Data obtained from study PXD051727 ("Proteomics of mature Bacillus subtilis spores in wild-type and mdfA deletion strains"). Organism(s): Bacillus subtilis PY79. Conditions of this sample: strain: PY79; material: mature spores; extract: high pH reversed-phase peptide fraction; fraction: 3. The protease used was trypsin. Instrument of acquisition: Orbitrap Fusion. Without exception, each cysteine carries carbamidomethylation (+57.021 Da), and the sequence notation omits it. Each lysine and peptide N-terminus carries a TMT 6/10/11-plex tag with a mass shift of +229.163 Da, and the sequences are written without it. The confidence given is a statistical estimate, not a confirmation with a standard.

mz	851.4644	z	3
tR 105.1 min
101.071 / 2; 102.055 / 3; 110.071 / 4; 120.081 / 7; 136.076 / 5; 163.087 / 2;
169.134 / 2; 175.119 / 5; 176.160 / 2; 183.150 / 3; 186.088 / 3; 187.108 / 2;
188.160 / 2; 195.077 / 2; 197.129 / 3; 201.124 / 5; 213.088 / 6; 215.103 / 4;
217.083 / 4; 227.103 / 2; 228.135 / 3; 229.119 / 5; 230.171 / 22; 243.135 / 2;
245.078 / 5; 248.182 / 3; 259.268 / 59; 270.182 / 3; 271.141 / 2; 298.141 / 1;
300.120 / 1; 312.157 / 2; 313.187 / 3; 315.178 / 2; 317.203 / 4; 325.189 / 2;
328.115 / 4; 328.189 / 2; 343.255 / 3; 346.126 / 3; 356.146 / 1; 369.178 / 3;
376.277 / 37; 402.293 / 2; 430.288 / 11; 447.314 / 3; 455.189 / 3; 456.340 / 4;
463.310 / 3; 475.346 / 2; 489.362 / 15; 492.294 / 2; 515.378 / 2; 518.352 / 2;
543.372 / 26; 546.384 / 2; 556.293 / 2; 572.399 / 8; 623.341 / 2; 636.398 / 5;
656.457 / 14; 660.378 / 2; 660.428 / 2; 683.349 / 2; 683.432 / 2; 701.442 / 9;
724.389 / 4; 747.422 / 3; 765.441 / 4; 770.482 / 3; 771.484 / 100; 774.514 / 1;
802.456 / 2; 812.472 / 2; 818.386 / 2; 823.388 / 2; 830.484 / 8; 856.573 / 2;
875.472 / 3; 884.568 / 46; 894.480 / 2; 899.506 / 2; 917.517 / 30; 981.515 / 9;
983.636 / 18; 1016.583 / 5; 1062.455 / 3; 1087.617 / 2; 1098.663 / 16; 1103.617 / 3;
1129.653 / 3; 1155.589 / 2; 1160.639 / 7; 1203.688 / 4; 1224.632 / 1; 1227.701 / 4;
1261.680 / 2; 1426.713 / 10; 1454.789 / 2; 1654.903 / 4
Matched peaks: [(376.277, "y1+ +K"), (489.362, "y2+ +L"), (636.398, "y3+ +M[+15.9949]"), (765.441, "y4+ +E"), (894.480, "y5+ +E"), (981.515, "y6+ +S"), (1224.632, "y9+ +GSV"), (317.203, "b1+ +S"), (430.288, "b2+ +L"), (543.372, "b3+ +L"), (656.457, "b4+ +I"), (771.484, "b5+ +D"), (884.568, "b6+ +I"), (983.636, "b7+ +V"), (1098.663, "b8+ +D"), (1227.701, "b9+ +E"), (572.399, "y3-CH4SO+"), (701.442, "y4-CH4SO+"), (830.484, "y5-CH4SO+"), (917.517, "y6-CH4SO+"), (1016.583, "y7-CH4SO+"), (1103.617, "y8-CH4SO+"), (1160.639, "y9-CH4SO+"), (1261.680, "y10-CH4SO+"), (1454.789, "b12-H2O+"), (402.293, "a2+"), (515.378, "a3+"), (856.573, "a6+"), (187.108, "internal SV"), (201.124, "internal ID-CO"), (215.103, "internal VD"), (217.083, "internal SE"), (229.119, "internal ID"), (245.078, "internal DE"), (328.115, "internal DET-H2O"), (328.189, "internal DIV"), (346.126, "internal DET"), (102.055, "E immonium"), (230.171, "whole tag")]
Plausible peptides:
  SLLIDIVDETGSVSEEM[+15.9949]LK [0.99]
Monoisotopic mass: 2551.3708 Da
Precursor mass error: +0.2 ppm
Intensity explained: 67%
Backbone bonds with an ion: 16 of 18
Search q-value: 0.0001
Protein match: Endoribonuclease YbeY (ybeY, P46347)
Measured neutral mass: 2551.371 Da